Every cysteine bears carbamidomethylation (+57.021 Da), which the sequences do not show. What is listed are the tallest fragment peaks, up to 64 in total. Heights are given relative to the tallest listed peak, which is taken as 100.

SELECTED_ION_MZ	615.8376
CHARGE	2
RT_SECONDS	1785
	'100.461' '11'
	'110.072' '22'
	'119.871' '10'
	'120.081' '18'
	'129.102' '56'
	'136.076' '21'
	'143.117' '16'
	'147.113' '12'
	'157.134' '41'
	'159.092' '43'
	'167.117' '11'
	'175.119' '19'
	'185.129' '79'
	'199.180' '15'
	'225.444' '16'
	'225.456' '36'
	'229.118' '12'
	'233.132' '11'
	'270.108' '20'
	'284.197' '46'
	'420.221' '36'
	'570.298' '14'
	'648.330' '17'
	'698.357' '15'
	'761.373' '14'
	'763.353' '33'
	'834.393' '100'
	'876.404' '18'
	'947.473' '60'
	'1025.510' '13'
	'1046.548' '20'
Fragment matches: 175.119 = y1, 420.221 = y4, 648.330 = y6, 763.353 = y7, 834.393 = y8, 947.473 = y9, 1046.548 = y10, 185.129 = b2, 284.197 = b3, 167.117 = b2-H2O, 157.134 = a2, 229.118 = int. DL
Possible peptides: {"IAVIADLDTGSR": 0.99}
Modified residues: none
Formula: C52H91N15O19
Mass error: -0.7 ppm
Backbone bonds with an ion: 7 of 11
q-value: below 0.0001
Protein: Soluble calcium-activated nucleotidase 1 (Cant1, Q8VCF1)
Organism: Mus musculus
Neutral mass: 1229.661 Da
Residues the ladder does not order: I1-A2, L7-D8, T9-S11

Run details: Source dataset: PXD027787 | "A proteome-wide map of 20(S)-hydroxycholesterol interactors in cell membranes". Source species: Mus musculus. Experimental condition: strain: NIH3T3; material: cell lysate; extract: biotinylated 20(S)-hydroxycholesterol probe pulldown. Cleaved with trypsin. Peptide fragmentation: HCD.